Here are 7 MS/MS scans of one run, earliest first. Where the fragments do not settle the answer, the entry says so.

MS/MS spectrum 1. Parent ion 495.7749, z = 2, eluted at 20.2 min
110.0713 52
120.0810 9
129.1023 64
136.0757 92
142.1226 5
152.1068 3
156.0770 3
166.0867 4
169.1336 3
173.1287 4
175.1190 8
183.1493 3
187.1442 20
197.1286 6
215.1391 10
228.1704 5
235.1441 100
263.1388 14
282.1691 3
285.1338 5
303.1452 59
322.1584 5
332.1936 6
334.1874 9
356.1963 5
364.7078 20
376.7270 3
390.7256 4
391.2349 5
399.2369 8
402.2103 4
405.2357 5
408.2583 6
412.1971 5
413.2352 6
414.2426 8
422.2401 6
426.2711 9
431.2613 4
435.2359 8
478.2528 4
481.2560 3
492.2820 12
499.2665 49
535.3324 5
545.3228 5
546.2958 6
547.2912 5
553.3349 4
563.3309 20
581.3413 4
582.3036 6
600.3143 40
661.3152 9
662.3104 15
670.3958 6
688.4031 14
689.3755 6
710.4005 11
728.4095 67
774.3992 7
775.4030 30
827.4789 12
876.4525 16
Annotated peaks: {"166.0867": "y1 +F", "303.1452": "y2 +H", "402.2103": "y3 +V", "499.2665": "y4 +P", "600.3143": "y5 +T", "728.4095": "y6 +K", "364.7078": "y6++", "827.4789": "y7 +V", "414.2426": "y7++", "263.1388": "b2 +YV", "391.2349": "b3 +K", "492.2820": "b4 +T", "688.4031": "b6 +PV", "413.2352": "b7++ +H", "285.1338": "y2-H2O", "481.2560": "y4-H2O", "582.3036": "y5-H2O", "710.4005": "y6-H2O", "356.1963": "y6-NH3++", "405.2357": "y7-H2O++", "670.3958": "b6-H2O", "235.1441": "a2", "169.1336": "internal PV-CO", "197.1286": "internal PV", "228.1704": "internal VK", "334.1874": "internal PVH", "426.2711": "internal VKTP", "435.2359": "internal TPVH", "110.0713": "imm H", "120.0810": "imm F", "136.0757": "imm Y"}
Top candidate: YVKTPVHF
Confidence: 99%
Not ruled out: none in contention
Formula: C49H71N11O11; Calculated monoisotopic mass: 989.5335 Da; Explained intensity: 68%; Order taken from the database: none

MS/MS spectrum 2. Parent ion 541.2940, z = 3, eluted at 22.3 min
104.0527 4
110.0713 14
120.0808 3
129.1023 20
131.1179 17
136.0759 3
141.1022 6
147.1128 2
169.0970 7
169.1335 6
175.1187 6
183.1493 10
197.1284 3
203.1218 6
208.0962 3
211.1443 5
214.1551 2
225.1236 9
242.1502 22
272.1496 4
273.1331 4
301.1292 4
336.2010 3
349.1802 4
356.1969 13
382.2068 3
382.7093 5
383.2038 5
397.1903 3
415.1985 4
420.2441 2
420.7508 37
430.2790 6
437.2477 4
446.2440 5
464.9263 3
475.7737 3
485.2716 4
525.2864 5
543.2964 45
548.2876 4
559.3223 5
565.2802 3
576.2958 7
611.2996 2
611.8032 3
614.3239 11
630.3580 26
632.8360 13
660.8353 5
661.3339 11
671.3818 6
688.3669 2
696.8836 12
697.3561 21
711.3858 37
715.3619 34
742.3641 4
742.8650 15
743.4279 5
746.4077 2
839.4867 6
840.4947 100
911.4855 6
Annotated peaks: {"147.1128": "y1 +K", "446.2440": "y4 +PAM", "543.2964": "y5 +P", "272.1496": "y5++", "711.3858": "y7 +PA", "356.1969": "y7++", "485.2716": "b5", "715.3619": "b7 +ET", "911.4855": "b9 +PV", "129.1023": "y1-H2O", "697.3561": "b7-H2O", "349.1802": "b7-H2O++", "397.1903": "internal PPAM", "565.2802": "internal PAPPAM", "104.0527": "imm M"}
Top candidate: KADGLETPVPAPPAMK
Confidence: 90%
Not ruled out: none in contention
Formula: C72H120N18O22S; Calculated monoisotopic mass: 1620.8545 Da; Explained intensity: 31%; Order taken from the database: K1-L5, E6-T7, P8-V9, P10-A11, P13-M15
Probable second peptide in the scan: LQPIAEGVVR/2 at m/z 541.32, with y1 175.1187, b2 242.1502, y4 430.2790, y5 559.3223, y6 630.3580, y8 840.4947

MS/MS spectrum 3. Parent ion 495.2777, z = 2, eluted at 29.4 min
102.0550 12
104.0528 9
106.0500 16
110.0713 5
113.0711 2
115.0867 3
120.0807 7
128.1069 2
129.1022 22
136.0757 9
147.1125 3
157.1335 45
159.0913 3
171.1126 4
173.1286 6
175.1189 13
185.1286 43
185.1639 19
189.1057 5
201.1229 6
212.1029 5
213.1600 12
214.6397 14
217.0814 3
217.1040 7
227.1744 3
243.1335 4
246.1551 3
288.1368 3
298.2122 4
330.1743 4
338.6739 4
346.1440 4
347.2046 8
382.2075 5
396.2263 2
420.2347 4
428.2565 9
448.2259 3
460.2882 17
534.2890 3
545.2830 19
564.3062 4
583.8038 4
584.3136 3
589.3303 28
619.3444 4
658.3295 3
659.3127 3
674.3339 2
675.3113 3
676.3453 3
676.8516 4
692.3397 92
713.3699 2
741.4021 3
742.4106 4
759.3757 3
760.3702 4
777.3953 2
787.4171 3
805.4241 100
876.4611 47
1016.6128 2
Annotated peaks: {"175.1189": "y1 +R", "246.1551": "y2 +A", "347.2046": "y3 +T", "460.2882": "y4 +L", "589.3303": "y5 +E", "692.3397": "y6 +C", "805.4241": "y7 +L", "876.4611": "y8 +A", "185.1286": "b2 +LA", "298.2122": "b3 +L", "330.1743": "y3-NH3", "674.3339": "y6-H2O", "675.3113": "y6-NH3", "787.4171": "y7-H2O", "157.1335": "a2", "243.1335": "internal EL", "288.1368": "internal ALC", "346.1440": "internal LCE", "102.0550": "imm E"}
Top candidate: LALCELTAR
Confidence: 99%
Not ruled out: none in contention
Formula: C42H76N12O13S; Calculated monoisotopic mass: 988.5376 Da; Explained intensity: 62%; Order taken from the database: none

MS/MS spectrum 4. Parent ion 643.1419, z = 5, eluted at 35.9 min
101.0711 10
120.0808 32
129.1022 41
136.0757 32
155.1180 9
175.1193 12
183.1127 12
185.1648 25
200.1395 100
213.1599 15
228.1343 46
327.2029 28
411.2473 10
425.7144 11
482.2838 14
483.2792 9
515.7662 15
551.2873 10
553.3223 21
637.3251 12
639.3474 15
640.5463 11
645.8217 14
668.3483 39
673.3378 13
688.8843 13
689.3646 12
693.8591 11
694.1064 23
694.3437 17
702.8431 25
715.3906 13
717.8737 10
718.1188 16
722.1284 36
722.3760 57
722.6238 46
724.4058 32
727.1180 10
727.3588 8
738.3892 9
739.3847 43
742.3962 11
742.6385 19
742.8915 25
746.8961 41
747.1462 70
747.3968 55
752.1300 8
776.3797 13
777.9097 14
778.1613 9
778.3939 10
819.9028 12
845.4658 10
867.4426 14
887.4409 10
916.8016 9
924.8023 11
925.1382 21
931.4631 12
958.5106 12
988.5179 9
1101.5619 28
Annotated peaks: {"175.1193": "y1 +R", "411.2473": "y3 +HV", "482.2838": "y4 +A", "553.3223": "y5 +A", "668.3483": "y6 +D", "739.3847": "y7 +A", "867.4426": "y8 +Q", "924.8023": "y25+++", "228.1343": "b2 +NL", "327.2029": "b3 +V", "425.7144": "y8-NH3++", "200.1395": "a2", "101.0711": "imm Q", "120.0808": "imm F", "925.1382": "y25+++ M+1"}
Top candidate: NLVIIDAREDTEKALKTFEGTQADAAHVR
Confidence: 90%
Not ruled out: none in contention
Formula: C138H227N41O47; Calculated monoisotopic mass: 3210.6633 Da; Explained intensity: 30%; Order taken from the database: N1-L2, I5-T21, H27-V28

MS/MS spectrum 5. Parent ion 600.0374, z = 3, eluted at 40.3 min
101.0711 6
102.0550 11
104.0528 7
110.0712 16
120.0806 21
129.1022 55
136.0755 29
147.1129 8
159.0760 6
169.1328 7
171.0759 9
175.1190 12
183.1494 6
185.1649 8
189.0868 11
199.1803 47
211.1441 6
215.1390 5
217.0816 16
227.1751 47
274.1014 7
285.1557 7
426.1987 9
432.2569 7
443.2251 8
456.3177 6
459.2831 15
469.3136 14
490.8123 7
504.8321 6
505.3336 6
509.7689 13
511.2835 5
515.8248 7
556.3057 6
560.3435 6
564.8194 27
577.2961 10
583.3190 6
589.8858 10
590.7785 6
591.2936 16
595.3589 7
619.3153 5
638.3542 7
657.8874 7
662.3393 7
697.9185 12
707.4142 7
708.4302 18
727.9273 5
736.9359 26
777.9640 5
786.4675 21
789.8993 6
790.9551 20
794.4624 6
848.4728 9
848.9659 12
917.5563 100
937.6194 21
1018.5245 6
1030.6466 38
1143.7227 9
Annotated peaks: {"175.1190": "y1 +R", "432.2569": "y4 +SGI", "560.3435": "y5 +K", "707.4142": "y6 +F", "917.5563": "y8 +PL", "459.2831": "y8++", "1030.6466": "y9 +L", "515.8248": "y9++", "1143.7227": "y10 +I", "708.4302": "y13++ +TGN", "736.9359": "y14++ +G", "786.4675": "y15++ +V", "227.1751": "b2 +IL", "727.9273": "y14-H2O++", "777.9640": "y15-NH3++", "638.3542": "b7-NH3", "199.1803": "a2", "159.0760": "internal GT", "183.1494": "internal LP-CO", "211.1441": "internal LP", "285.1557": "internal GNI", "120.0806": "imm F"}
Top candidate: ILVGTGNILPLFKSGIR
Confidence: 99%
Not ruled out: none in contention
Formula: C84H144N22O21; Calculated monoisotopic mass: 1797.0876 Da; Explained intensity: 48%; Order taken from the database: T5-N7, P10-L11, S14-I16

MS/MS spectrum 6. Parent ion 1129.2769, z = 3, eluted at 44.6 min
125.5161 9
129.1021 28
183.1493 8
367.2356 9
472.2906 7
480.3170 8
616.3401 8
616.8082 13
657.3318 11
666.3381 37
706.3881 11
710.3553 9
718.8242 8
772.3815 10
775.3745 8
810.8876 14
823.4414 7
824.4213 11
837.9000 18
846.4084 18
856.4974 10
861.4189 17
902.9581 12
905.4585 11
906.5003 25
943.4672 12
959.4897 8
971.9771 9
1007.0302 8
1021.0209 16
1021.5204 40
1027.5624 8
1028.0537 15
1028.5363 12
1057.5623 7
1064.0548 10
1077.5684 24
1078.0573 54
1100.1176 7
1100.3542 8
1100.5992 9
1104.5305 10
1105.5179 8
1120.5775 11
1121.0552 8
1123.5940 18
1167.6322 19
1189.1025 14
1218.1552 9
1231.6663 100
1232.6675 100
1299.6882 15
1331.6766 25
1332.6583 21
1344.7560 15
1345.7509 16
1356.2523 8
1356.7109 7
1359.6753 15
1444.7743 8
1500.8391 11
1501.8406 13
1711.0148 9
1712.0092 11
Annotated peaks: {"1057.5623": "y20++", "906.5003": "b17-NH3++", "1299.6882": "b24-NH3++", "1123.5940": "prec-NH3+++"}
Top candidate: IKQINEALAKYGIGSIEEAEQLCLSKGINPR
Confidence: 60%
Not ruled out: other (confidence 40%)

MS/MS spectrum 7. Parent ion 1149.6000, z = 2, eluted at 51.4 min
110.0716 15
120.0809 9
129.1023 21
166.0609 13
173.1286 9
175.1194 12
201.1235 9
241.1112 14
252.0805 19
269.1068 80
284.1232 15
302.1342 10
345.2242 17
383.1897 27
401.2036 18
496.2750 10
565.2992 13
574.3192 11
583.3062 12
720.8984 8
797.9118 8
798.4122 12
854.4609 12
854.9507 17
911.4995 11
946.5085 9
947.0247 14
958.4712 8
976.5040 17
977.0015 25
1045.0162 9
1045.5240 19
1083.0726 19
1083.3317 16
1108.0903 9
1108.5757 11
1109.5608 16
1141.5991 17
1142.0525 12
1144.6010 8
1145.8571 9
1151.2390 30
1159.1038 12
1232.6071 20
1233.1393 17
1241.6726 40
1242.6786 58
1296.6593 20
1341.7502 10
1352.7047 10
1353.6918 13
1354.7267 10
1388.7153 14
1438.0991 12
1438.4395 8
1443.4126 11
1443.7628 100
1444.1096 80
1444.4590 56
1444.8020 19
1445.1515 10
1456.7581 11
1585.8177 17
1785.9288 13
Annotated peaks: {"574.3192": "y5", "1241.6726": "y12", "302.1342": "b3 +EAT", "401.2036": "b4 +V", "958.4712": "b9", "129.1023": "y1-H2O", "284.1232": "b3-H2O", "383.1897": "b4-H2O", "496.2750": "b5-H2O", "583.3062": "b6-H2O", "1242.6786": "y12 M+1"}
Top candidate: EATVISIEDVPSLEAAVAELNK
Confidence: 90%
Not ruled out: none in contention
Formula: C100H168N24O37; Calculated monoisotopic mass: 2297.2002 Da; Explained intensity: 19%; Order taken from the database: E1-T3, I5-D9, P11-V17, A18-K22

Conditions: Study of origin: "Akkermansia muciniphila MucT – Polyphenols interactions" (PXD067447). This one is from Akkermansia muciniphila ATCC BAA-835. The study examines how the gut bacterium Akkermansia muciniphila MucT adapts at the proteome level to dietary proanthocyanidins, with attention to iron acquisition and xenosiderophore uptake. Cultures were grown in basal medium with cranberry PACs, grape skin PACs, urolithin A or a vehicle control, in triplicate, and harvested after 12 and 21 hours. Recorded for this sample: strain: MucT (ATCC BAA-835); material: cells; medium: basal medium; treatment: vehicle control; time: 21 h. Digested with trypsin. The measurements used Orbitrap Exploris 480 as the mass spectrometer and HCD for fragmentation.